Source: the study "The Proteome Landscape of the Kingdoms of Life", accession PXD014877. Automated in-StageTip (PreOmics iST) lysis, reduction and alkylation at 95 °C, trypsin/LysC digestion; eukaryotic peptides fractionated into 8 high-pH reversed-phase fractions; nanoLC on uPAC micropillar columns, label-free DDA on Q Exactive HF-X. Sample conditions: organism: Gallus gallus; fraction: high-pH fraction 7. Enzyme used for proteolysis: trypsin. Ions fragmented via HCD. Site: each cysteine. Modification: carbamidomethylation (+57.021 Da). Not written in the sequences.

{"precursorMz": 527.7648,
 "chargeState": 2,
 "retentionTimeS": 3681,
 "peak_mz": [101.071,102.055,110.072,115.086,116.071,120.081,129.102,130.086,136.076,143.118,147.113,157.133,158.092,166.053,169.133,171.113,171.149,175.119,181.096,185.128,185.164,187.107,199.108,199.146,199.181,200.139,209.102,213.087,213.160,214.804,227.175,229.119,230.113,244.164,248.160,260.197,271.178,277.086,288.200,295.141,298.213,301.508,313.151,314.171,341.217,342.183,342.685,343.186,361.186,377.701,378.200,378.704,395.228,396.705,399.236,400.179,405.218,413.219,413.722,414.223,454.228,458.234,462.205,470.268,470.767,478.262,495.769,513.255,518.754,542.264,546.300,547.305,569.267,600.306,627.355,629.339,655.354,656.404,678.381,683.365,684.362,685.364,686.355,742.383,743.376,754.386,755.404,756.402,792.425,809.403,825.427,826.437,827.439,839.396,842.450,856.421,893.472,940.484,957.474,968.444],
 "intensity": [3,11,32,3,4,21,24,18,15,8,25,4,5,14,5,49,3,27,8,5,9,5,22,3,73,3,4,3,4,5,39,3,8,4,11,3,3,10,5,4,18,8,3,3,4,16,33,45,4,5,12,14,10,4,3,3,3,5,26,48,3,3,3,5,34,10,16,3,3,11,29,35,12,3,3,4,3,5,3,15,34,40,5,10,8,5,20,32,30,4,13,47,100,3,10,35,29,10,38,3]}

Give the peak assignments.
y1 = 147.113; y2 = 248.160; y3 = 395.228; y4 = 542.264; y5 = 655.354; y6 = 742.383; y7 = 856.421; y8 = 957.474; b2 = 199.108; b3 = 313.151; b4 = 400.179; y1-H2O = 129.102; y1-NH3 = 130.086; y3-NH3 = 378.200; y6-CH4SO = 678.381; y7-CH4SO = 792.425; y7-NH3 = 839.396; y8-CH4SO = 893.472; b2-H2O = 181.096; b3-H2O = 295.141; b7-CH4SO = 743.376; a2 = 171.113; parent-CH4SO 2+ = 495.769; parent-H2O 2+ = 518.754; internal NSIM(ox) = 462.205; Imm-F = 120.081

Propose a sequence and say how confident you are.
PTNSIM(ox)FTK
P(correct): 99%